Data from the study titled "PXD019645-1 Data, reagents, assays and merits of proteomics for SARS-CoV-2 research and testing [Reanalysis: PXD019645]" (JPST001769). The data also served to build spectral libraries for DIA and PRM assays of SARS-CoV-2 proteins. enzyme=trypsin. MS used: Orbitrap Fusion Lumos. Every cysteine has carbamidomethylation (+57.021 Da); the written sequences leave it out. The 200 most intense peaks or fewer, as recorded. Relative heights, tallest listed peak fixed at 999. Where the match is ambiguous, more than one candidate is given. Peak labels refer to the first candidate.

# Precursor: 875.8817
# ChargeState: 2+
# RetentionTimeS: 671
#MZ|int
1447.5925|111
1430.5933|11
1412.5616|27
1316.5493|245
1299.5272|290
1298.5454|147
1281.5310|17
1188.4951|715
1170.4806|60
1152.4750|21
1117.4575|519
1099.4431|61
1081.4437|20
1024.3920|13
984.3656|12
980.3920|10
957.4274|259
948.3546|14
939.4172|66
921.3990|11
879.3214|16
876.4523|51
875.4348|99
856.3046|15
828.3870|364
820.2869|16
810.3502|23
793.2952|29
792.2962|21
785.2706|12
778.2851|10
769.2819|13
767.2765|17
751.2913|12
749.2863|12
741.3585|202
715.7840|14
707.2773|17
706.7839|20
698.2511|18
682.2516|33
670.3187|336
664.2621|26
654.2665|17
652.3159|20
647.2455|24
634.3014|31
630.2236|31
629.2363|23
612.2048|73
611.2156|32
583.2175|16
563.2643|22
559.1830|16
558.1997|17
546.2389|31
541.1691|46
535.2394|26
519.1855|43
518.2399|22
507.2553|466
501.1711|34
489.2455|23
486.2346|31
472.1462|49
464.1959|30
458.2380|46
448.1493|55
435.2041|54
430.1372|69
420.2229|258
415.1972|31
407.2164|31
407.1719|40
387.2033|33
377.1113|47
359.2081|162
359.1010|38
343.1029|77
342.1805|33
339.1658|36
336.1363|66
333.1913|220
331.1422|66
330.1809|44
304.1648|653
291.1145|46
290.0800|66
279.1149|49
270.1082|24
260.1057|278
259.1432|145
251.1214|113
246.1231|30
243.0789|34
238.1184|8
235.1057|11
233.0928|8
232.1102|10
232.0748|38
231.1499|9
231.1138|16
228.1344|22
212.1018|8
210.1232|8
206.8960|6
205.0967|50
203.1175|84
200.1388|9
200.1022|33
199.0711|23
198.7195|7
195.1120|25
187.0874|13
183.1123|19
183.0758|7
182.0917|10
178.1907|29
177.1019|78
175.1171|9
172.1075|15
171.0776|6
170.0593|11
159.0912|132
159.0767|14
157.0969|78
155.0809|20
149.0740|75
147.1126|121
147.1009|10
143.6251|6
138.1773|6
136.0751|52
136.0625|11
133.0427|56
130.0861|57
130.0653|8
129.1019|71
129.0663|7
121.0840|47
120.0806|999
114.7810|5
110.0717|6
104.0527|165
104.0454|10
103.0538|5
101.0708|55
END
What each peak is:
m/z 147.1126: y1
m/z 333.1913: y2
m/z 420.2229: y3
m/z 507.2553: y4
m/z 670.3187: y5
m/z 741.3585: y6
m/z 828.3870: y7
m/z 957.4274: y8
m/z 1117.4575: y9
m/z 1188.4951: y10
m/z 1316.5493: y11
m/z 1447.5925: y12
m/z 157.0969: b2
m/z 304.1648: b3
m/z 435.2041: b4
m/z 563.2643: b5
m/z 634.3014: b6
m/z 1081.4437: b10
m/z 130.0861: y1-NH3
m/z 489.2455: y4-H2O
m/z 939.4172: y8-H2O
m/z 1099.4431: y9-H2O
m/z 1170.4806: y10-H2O
m/z 1298.5454: y11-H2O
m/z 1299.5272: y11-NH3
m/z 715.7840: y12-NH3 2+
m/z 546.2389: b5-NH3
m/z 129.1019: a2
m/z 159.0767: int SA
m/z 172.1075: int QA-CO
m/z 177.1019: int GF-CO
m/z 200.1022: int QA
m/z 205.0967: int GF
m/z 232.0748: int AC
m/z 232.1102: int MQ-CO
m/z 235.1057: int AY
m/z 251.1214: int FM-CO
m/z 260.1057: int MQ
m/z 279.1149: int FM
m/z 290.0800: int CE
m/z 331.1422: int MQA
m/z 336.1363: int GFM
m/z 359.1010: int CES-H2O
m/z 377.1113: int CES
m/z 407.1719: int FMQ
m/z 448.1493: int ACES
m/z 464.1959: int GFMQ
m/z 101.0708: imm(Q)
m/z 104.0527: imm(M)
m/z 120.0806: imm(F)
m/z 133.0427: imm(C(cam))
m/z 136.0751: imm(Y)
m/z 159.0912: imm(W)
m/z 121.0840: imm(F) isotope
Candidate: VGFMQACESAYSSWK
Posterior probability: 0.99
Competing matches: none
Modifications: only the fixed ones | Molecular formula: C77H111N19O24S2 | Error: -0.1 ppm | Explained intensity: 77% | Backbone bonds with an ion: 13 of 14 | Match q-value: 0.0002 | Neutral mass: 1749.749 Da